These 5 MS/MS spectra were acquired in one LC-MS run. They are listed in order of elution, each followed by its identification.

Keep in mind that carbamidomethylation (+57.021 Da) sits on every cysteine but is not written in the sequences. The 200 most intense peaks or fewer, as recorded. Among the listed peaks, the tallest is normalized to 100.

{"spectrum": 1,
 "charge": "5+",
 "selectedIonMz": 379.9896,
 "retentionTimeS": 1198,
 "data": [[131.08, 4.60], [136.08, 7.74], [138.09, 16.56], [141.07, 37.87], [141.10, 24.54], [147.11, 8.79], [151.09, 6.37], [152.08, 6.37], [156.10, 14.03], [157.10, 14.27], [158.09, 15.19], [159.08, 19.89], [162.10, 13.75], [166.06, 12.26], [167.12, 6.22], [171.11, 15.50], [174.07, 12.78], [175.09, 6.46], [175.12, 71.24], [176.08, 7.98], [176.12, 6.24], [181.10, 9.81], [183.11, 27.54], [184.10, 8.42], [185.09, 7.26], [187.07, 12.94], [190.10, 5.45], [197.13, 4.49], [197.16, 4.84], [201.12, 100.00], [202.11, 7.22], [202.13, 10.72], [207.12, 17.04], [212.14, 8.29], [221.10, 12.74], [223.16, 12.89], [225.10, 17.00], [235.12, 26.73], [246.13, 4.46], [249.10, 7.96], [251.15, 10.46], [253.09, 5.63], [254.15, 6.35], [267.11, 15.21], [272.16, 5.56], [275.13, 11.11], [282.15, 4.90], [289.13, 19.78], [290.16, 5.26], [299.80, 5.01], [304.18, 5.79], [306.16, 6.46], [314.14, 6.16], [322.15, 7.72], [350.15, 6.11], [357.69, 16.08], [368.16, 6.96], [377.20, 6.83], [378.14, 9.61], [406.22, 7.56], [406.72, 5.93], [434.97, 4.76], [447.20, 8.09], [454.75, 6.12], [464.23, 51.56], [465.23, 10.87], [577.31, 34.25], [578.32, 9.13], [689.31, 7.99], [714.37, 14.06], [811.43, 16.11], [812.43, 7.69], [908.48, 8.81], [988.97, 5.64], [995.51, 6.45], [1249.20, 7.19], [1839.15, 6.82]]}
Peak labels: [(175.12, "y1"), (464.23, "y4"), (577.31, "y5"), (159.08, "a2"), (289.13, "y2-NH3"), (811.43, "y7"), (357.69, "y6++"), (158.09, "y1-NH3"), (714.37, "y6"), (187.07, "b2"), (465.23, "y4 iso1"), (578.32, "y5 iso1"), (908.48, "y8"), (447.20, "y4-NH3"), (689.31, "int PTEHHS"), (322.15, "int HSP"), (812.43, "y7 iso1"), (406.22, "y7++"), (368.16, "int TEH"), (377.20, "y3"), (306.16, "y2"), (995.51, "y9"), (176.12, "y1 iso1"), (350.15, "int TEH-H2O"), (406.72, "y7++ iso1"), (272.16, "a3"), (282.15, "b3-H2O")]
Best candidate: ADLPTEHHSPPHISAMR
Certainty: 99%
Other possibilities: none found
Modifications: none
Error: +0.4 ppm
Cleavages seen: 10 of 16
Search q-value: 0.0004
Order not shown by the fragments: A1-D2, L3-H8

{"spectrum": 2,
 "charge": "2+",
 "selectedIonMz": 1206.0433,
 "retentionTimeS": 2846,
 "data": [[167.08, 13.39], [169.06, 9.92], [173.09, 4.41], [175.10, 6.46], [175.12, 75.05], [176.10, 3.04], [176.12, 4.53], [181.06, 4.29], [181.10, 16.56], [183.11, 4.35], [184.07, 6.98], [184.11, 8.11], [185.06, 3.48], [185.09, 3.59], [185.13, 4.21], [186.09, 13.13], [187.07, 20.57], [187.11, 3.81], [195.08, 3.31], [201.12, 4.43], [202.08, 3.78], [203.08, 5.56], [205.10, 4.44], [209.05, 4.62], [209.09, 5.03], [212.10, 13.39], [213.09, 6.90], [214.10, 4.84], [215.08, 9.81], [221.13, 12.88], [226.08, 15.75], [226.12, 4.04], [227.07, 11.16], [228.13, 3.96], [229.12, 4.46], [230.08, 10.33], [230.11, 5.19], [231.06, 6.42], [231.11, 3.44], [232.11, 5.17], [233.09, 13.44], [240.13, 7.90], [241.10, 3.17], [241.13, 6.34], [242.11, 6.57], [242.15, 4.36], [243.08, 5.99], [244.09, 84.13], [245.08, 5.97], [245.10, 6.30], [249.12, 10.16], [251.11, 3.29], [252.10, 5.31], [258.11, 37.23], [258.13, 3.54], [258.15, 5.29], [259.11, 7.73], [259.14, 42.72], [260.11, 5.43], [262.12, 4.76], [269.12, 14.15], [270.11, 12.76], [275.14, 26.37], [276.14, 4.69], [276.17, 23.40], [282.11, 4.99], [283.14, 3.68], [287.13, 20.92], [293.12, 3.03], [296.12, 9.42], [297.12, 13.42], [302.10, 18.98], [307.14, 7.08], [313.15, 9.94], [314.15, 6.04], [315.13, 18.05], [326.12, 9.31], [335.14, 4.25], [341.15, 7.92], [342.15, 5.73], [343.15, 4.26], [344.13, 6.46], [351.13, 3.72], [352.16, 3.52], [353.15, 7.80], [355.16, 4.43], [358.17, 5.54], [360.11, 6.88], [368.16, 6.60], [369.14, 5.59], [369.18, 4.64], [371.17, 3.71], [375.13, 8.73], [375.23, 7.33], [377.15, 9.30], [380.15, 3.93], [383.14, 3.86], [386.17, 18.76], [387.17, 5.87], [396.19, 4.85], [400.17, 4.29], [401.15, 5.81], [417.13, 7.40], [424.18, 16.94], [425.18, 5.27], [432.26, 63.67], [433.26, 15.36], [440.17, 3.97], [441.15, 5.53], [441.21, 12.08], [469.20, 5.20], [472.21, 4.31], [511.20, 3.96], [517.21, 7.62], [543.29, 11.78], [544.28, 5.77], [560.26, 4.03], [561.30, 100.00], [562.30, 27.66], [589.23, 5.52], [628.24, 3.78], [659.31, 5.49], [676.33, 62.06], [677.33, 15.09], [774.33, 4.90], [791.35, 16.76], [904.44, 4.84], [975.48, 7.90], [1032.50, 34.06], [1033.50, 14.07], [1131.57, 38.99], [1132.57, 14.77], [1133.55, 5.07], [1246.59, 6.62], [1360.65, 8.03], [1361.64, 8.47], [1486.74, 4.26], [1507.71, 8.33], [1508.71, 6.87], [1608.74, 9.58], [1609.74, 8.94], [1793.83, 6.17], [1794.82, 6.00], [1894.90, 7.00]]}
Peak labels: [(561.30, "y5"), (244.09, "int DQ"), (175.12, "y1"), (432.26, "y4"), (676.33, "y6"), (259.14, "y2-NH3"), (1131.57, "y11"), (258.11, "b3"), (1032.50, "y10"), (562.30, "y5 iso1"), (276.17, "y2"), (287.13, "int TGQ"), (187.07, "int AD"), (302.10, "int DEG"), (386.17, "b4"), (315.13, "int ADQ"), (791.35, "y7"), (433.26, "y4 iso1"), (677.33, "y6 iso1"), (1132.57, "y11 iso1"), (269.12, "int TGQ-H2O"), (1033.50, "y10 iso1"), (233.09, "int MT"), (186.09, "int GQ"), (221.13, "int TF-CO"), (543.29, "y5-H2O"), (227.07, "int DE-H2O"), (230.08, "int ND"), (249.12, "int TF"), (215.08, "int MT-H2O"), (1608.74, "y15"), (377.15, "int FND"), (1609.74, "y15 iso1"), (375.13, "int DQM"), (1507.71, "y14"), (1360.65, "y13"), (240.13, "int GVT-H2O"), (975.48, "y9"), (259.11, "b3 iso1"), (517.21, "b5"), (417.13, "int DDEG"), (375.23, "y3"), (1894.90, "y18"), (360.11, "int DDE"), (1508.71, "y14 iso1"), (1246.59, "y12"), (368.16, "b4-H2O"), (231.06, "int DD"), (245.10, "int DQ iso1"), (1793.83, "y17"), (1794.82, "y17 iso1"), (245.08, "int DE"), (387.17, "b4 iso1"), (544.28, "y5-NH3"), (369.14, "b4-NH3"), (358.17, "a4"), (659.31, "y6-NH3"), (260.11, "int QM"), (258.15, "int GVT"), (230.11, "a3"), (232.11, "int QM-CO"), (774.33, "y7-NH3"), (904.44, "y8"), (262.12, "int FN"), (176.12, "y1 iso1"), (229.12, "int LD"), (205.10, "int MT-CO"), (201.12, "int VT"), (242.15, "int GAL"), (183.11, "int VT-H2O"), (185.13, "int AL"), (228.13, "int VGA"), (202.08, "int ND-CO"), (231.11, "int TF-H2O")]
Best candidate: AADQMTGQTFNDVGALDDEGVTR
Certainty: 99%
Other possibilities: none found
Modifications: none
Error: +0.6 ppm
Cleavages seen: 19 of 22
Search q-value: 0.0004
Order not shown by the fragments: A1-D3, G7-Q8

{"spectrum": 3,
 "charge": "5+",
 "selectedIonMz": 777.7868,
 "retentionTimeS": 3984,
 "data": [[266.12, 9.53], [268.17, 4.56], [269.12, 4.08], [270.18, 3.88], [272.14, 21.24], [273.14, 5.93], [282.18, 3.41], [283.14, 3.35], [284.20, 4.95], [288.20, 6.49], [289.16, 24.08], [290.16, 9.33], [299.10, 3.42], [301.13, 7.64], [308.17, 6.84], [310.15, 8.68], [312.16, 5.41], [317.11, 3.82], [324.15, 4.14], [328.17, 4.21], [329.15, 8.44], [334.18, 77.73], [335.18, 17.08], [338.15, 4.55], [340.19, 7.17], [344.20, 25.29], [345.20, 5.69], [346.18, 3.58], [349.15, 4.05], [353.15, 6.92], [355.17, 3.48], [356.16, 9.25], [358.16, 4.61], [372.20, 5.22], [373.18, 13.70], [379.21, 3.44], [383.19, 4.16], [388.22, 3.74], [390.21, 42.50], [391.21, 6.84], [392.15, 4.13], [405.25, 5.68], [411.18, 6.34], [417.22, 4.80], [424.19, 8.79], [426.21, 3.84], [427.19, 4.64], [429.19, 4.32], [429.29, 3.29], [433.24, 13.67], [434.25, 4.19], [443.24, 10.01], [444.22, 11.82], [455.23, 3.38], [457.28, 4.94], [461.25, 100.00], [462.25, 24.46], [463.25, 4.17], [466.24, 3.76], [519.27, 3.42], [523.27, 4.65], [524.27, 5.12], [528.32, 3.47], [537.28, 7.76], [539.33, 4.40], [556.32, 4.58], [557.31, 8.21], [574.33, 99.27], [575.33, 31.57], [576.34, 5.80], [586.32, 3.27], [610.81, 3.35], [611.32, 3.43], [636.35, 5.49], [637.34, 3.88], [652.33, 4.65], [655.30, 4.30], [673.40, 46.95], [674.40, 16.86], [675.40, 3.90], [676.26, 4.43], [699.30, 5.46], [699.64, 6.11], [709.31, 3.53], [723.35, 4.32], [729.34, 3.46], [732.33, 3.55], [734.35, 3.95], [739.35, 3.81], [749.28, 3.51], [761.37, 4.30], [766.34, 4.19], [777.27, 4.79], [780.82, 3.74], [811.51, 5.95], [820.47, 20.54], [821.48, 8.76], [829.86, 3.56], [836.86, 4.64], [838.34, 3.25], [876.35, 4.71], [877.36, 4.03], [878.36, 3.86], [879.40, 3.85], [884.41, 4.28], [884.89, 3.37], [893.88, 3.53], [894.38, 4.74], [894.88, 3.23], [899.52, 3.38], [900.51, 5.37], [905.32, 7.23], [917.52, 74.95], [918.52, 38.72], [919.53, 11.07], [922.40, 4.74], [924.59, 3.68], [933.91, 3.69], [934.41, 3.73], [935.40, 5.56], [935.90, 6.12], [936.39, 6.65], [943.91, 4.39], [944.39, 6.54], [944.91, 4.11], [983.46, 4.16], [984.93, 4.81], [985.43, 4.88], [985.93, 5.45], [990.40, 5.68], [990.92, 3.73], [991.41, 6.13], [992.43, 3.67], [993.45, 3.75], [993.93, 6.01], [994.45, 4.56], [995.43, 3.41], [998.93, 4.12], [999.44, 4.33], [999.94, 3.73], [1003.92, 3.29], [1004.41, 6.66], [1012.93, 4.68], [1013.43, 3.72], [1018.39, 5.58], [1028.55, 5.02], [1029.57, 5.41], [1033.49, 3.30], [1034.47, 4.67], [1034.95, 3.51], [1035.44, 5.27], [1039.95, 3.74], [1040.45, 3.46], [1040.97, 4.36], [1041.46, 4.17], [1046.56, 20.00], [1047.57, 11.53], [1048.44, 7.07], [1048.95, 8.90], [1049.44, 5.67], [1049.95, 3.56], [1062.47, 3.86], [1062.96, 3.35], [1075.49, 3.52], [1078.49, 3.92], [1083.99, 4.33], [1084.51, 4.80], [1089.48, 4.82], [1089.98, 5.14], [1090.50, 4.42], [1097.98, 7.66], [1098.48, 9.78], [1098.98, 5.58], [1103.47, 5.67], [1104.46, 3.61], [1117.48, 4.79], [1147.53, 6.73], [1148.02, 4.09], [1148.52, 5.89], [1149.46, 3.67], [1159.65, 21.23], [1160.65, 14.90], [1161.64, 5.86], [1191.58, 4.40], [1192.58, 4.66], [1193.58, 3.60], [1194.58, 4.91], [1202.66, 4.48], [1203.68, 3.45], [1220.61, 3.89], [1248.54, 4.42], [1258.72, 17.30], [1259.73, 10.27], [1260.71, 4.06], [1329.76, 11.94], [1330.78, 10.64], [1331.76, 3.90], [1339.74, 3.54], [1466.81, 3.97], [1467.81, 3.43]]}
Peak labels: [(461.25, "y4"), (574.33, "y5"), (334.18, "b3"), (917.52, "y8"), (673.40, "y6"), (390.21, "y3"), (918.52, "y8 iso1"), (575.33, "y5 iso1"), (344.20, "int PFV"), (462.25, "y4 iso1"), (272.14, "y2-NH3"), (1159.65, "y10"), (820.47, "y7"), (1046.56, "y9"), (1258.72, "y11"), (335.18, "b3 iso1"), (674.40, "y6 iso1"), (1160.65, "y10 iso1"), (373.18, "y3-NH3"), (433.24, "b4"), (1329.76, "y12"), (444.22, "y4-NH3"), (1047.57, "y9 iso1"), (919.53, "y8 iso2"), (1259.73, "y11 iso1"), (443.24, "y4-H2O"), (266.12, "int HQ"), (424.19, "int NTHA"), (821.48, "y7 iso1"), (310.15, "int THA"), (329.15, "int VND"), (557.31, "y5-NH3"), (301.13, "int YH"), (340.19, "int IEP"), (308.17, "int HAV"), (391.21, "y3 iso1"), (411.18, "int SHW"), (991.41, "b9-NH3"), (273.14, "y2-NH3 iso1"), (1161.64, "y10 iso2"), (576.34, "y5 iso2"), (345.20, "int PFV iso1"), (405.25, "a4"), (372.20, "y3-H2O"), (1028.55, "y9-H2O"), (284.20, "int AVI"), (457.28, "int PFVI"), (556.32, "y5-H2O"), (943.91, "b16-H2O++"), (429.19, "int YHQ"), (434.25, "b4 iso1"), (463.25, "y4 iso2"), (324.15, "int HW"), (1466.81, "y13"), (675.40, "y6 iso2"), (317.11, "int NDS"), (466.24, "int LNTH"), (528.32, "int PFVIA"), (379.21, "int HQL"), (1467.81, "y13 iso1"), (299.10, "int NDS-H2O"), (899.52, "y8-H2O")]
Best candidate: AYVVVNDSCYHQLMSHWLNTHAVIEPFVIATNR
Certainty: 90%
Other possibilities: none found
Modifications: only the fixed ones
Error: +1.3 ppm
Cleavages seen: 13 of 32
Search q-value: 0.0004
Order not shown by the fragments: A1-V3, V5-T20, T31-R33

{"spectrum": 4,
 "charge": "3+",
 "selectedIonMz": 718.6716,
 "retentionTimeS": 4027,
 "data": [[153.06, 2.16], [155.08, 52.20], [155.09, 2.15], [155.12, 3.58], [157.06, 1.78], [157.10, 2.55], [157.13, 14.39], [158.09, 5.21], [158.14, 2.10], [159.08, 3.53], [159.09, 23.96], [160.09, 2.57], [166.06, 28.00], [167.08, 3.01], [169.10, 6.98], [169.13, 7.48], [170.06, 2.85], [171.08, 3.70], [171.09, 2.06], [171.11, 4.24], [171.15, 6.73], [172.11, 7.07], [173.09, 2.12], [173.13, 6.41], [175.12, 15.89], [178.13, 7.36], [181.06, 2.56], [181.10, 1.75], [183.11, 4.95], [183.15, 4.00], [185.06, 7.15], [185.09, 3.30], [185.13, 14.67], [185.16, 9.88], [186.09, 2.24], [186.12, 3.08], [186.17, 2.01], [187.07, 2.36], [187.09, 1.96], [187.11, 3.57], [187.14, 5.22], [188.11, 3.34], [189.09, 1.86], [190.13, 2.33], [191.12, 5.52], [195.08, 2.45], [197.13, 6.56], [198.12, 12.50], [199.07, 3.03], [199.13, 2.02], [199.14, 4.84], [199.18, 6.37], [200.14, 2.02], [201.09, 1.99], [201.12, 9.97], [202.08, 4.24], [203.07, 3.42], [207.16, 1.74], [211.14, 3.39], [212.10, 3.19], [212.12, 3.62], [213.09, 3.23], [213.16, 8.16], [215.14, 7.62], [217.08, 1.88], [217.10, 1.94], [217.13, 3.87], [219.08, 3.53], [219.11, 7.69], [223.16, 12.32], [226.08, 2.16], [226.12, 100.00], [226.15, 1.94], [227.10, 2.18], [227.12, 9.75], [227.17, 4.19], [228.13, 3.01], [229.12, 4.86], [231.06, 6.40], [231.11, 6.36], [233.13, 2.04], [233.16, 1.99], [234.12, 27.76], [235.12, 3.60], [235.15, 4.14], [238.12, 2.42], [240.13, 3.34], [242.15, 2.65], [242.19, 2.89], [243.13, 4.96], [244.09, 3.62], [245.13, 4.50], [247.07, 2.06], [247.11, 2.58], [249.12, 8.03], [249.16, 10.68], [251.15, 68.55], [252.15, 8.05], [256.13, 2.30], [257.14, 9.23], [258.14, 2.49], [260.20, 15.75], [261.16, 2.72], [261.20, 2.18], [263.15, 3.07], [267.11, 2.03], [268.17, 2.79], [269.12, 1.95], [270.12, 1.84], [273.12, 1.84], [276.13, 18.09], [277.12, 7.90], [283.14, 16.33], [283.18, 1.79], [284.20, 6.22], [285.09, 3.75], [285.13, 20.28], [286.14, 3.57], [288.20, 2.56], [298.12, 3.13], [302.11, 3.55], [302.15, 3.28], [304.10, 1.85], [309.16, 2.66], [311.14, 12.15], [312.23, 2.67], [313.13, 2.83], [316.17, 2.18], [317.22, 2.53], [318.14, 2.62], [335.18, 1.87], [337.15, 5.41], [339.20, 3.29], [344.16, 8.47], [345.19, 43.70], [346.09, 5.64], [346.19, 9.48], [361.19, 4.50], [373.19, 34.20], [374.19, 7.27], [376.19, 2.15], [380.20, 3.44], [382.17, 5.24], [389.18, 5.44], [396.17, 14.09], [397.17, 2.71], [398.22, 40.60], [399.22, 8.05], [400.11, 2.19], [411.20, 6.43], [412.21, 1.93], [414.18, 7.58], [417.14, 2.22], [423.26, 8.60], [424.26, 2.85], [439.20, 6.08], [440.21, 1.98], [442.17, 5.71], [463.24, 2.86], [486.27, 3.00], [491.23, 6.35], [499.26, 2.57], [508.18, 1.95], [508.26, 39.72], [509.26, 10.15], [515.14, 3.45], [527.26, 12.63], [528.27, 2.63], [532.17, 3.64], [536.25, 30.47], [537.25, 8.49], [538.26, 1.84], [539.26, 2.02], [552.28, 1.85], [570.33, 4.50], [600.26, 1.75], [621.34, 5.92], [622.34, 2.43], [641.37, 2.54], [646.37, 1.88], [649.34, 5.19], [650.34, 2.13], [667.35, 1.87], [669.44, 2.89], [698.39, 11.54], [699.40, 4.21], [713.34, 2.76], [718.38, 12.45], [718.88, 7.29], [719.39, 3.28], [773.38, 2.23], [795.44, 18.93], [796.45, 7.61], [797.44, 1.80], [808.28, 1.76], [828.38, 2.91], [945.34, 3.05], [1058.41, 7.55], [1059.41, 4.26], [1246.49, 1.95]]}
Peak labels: [(226.12, "int PGA"), (251.15, "b2"), (398.22, "b3"), (373.19, "int PGAF"), (536.25, "int PGAFY"), (159.09, "Imm-W"), (795.44, "y7"), (276.13, "int GAF"), (260.20, "y2"), (396.17, "int HFE-H2O"), (527.26, "b4"), (223.16, "a2"), (698.39, "y6"), (227.12, "int PGA iso1"), (423.26, "y3"), (537.25, "int PGAFY iso1"), (252.15, "b2 iso1"), (399.22, "b3 iso1"), (796.45, "y7 iso1"), (414.18, "int HFE"), (374.19, "int PGAF iso1"), (439.20, "int GAFY"), (346.09, "int DDD"), (382.17, "int AFY"), (649.34, "int PGAFYI"), (570.33, "y4"), (699.40, "y6 iso1"), (532.17, "int WDDD"), (380.20, "b3-H2O"), (339.20, "int IPGA"), (302.15, "int MGI"), (242.19, "y2-H2O"), (424.26, "y3 iso1"), (268.17, "int GIP"), (713.34, "b5"), (397.17, "int HFE-H2O iso1"), (528.27, "b4 iso1"), (160.09, "Imm-W iso1"), (499.26, "a4"), (641.37, "y5"), (417.14, "int WDD"), (261.20, "y2 iso1"), (650.34, "int PGAFYI iso1"), (1246.49, "b10"), (304.10, "int DMG"), (538.26, "int PGAFY iso2"), (797.44, "y7 iso2"), (600.26, "int HFEW")]
Best candidate: IHFEWDDDMGIPGAFYIK
Certainty: 99%
Other possibilities: none found
Modifications: none
Error: +0.1 ppm
Cleavages seen: 11 of 17
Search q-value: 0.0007
Order not shown by the fragments: I1-H2, D6-G10, I17-K18

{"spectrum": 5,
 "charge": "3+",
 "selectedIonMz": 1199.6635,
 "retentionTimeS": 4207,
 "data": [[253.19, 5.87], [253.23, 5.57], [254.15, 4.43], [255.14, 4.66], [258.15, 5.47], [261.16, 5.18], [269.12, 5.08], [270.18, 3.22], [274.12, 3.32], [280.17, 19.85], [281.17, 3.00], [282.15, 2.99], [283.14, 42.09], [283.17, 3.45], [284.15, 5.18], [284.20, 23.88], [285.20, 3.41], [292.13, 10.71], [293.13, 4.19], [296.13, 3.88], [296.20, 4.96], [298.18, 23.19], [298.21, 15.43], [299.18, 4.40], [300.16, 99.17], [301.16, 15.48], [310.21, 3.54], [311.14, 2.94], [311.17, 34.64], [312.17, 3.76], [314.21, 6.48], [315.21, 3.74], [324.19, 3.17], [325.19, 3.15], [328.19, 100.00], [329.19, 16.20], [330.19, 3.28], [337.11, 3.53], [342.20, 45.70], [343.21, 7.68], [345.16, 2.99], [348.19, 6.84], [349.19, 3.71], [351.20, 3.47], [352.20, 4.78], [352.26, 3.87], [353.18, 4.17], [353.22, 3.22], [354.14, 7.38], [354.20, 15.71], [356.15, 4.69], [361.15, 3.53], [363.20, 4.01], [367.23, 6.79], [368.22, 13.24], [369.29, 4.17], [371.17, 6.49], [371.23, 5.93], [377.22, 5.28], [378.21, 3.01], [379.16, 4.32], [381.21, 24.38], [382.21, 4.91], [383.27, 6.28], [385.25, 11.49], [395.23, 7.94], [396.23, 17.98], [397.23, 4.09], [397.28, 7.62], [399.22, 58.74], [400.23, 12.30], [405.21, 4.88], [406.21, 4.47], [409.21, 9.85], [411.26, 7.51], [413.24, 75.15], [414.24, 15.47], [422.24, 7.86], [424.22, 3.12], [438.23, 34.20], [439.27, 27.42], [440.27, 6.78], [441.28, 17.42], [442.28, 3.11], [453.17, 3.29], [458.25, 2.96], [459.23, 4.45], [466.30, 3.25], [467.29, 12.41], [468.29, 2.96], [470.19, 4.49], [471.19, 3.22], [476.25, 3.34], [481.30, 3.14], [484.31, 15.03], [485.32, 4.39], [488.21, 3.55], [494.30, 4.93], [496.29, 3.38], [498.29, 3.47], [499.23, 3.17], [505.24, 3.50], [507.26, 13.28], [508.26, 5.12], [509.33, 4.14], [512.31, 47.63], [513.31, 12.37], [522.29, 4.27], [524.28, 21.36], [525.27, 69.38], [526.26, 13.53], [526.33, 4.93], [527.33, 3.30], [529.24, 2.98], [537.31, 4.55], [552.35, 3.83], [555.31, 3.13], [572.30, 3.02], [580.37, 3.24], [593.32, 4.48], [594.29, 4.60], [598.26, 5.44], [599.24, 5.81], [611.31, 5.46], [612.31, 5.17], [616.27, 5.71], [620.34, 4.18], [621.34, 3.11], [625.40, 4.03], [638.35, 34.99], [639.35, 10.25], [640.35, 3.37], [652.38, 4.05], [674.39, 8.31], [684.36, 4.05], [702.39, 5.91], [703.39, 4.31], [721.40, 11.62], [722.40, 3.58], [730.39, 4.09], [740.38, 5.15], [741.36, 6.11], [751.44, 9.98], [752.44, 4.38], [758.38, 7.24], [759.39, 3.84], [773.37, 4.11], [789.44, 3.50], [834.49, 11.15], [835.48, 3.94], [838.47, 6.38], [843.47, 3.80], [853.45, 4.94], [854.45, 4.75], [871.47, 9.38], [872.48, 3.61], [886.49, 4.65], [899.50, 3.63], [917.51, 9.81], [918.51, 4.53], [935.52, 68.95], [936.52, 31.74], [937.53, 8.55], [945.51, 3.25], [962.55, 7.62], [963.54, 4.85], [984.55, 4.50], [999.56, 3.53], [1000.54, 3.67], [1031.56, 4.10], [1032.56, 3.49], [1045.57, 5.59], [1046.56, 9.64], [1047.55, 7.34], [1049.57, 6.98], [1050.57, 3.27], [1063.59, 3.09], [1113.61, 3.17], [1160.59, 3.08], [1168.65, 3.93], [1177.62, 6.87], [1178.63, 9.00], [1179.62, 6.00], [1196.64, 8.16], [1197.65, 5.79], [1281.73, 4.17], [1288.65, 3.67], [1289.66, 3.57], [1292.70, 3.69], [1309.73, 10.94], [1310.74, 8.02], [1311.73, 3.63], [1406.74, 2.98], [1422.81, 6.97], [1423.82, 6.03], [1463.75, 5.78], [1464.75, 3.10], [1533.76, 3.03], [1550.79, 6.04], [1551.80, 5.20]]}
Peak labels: [(328.19, "b3"), (300.16, "int DLA"), (413.24, "int LDLA"), (525.27, "y5"), (935.52, "y9"), (512.31, "b5"), (342.20, "int LDL"), (283.14, "int PGQ"), (638.35, "y6"), (311.17, "y6-NH3++"), (438.23, "y4"), (936.52, "y9 iso1"), (439.27, "int PVNK"), (381.21, "y3"), (298.18, "int PSL"), (524.28, "int PGQLQ"), (280.17, "int PSL-H2O"), (396.23, "int PGQL"), (441.28, "b4"), (329.19, "b3 iso1"), (301.16, "int DLA iso1"), (414.24, "int LDLA iso1"), (298.21, "int LAI"), (484.31, "a5"), (507.26, "y5-H2O"), (513.31, "b5 iso1"), (292.13, "int SGF"), (639.35, "y6 iso1"), (751.44, "y7"), (917.51, "y9-H2O"), (1046.56, "y10-NH3"), (1178.63, "y11 iso1"), (937.53, "y9 iso2"), (343.21, "int LDL iso1"), (411.26, "int PSLL"), (1047.55, "y10-NH3 iso1"), (1177.62, "y11"), (348.19, "int SFL"), (440.27, "int PVNK iso1"), (371.17, "int QNQ"), (314.21, "int LLS"), (838.47, "y8"), (1550.79, "y15"), (371.23, "int LLSG"), (1463.75, "y14"), (1045.57, "y10-H2O"), (258.15, "int LSG"), (611.31, "int PGQLQS"), (1551.80, "y15 iso1"), (296.20, "int LLS-H2O"), (494.30, "b5-H2O"), (382.21, "y3 iso1"), (405.21, "int LSGF"), (918.51, "y9-H2O iso1"), (485.32, "a5 iso1"), (752.44, "y7 iso1"), (379.16, "int SGFS"), (620.34, "y6-H2O"), (625.40, "b6"), (363.20, "y3-H2O"), (1288.65, "y12-NH3"), (1289.66, "y12-NH3 iso1"), (310.21, "int IPV"), (640.35, "y6 iso2"), (476.25, "int LQSF"), (274.12, "int SGF-H2O"), (555.31, "int PSLLSG"), (442.28, "b4 iso1"), (621.34, "y6-H2O iso1"), (1464.75, "y14 iso1"), (1063.59, "y10"), (1160.59, "y11-NH3"), (1533.76, "y15-NH3"), (281.17, "int PSL-H2O iso1"), (1406.74, "y13")]
Best candidate: VLDLAIPVNKPGQLQSFLLSGTQNQPSLLSGFSK
Certainty: 90%
Other possibilities: none found
Modifications: none
Error: +2.0 ppm
Cleavages seen: 16 of 33
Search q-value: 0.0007
Order not shown by the fragments: V1-D3, P7-L19, T22-Q23, F32-K34

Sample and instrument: Proteins were digested with trypsin. Acquired with HCD fragmentation.